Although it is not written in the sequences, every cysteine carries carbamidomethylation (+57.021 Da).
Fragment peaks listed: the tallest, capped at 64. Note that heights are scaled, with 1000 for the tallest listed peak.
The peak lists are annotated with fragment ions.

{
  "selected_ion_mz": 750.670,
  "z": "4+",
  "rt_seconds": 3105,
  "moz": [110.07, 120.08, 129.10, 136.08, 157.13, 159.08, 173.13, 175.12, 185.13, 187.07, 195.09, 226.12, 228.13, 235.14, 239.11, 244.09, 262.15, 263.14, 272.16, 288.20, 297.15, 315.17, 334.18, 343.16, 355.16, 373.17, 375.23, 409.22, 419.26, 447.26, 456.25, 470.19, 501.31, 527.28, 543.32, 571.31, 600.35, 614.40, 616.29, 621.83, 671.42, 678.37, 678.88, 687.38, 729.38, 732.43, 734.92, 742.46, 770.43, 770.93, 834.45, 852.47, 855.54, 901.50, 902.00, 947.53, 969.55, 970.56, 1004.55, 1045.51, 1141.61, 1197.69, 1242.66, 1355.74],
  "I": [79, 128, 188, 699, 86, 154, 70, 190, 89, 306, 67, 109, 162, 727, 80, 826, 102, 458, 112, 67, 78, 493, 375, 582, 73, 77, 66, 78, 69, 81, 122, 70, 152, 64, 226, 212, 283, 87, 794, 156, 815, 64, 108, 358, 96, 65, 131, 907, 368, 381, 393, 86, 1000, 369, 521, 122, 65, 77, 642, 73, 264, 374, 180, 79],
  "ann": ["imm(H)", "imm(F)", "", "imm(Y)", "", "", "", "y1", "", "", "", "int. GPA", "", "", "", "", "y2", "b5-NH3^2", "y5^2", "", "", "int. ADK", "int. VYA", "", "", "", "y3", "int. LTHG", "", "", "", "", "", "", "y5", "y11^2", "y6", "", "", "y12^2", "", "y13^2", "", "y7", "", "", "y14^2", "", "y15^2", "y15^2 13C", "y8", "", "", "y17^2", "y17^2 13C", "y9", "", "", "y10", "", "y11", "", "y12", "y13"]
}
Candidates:
- (carb)-AADKLLSAGATRVYAILTHGIFSGPAISR | good
Mods: carbamylation on the N-terminus | Elemental formula: C134H219N39O39 | Monoisotopic mass: 2998.6352 Da | Residues whose order the peaks leave open: A1-R12, V13-Y14, P25-A26

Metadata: Sample: Homo sapiens. Peptide fragmentation: HCD.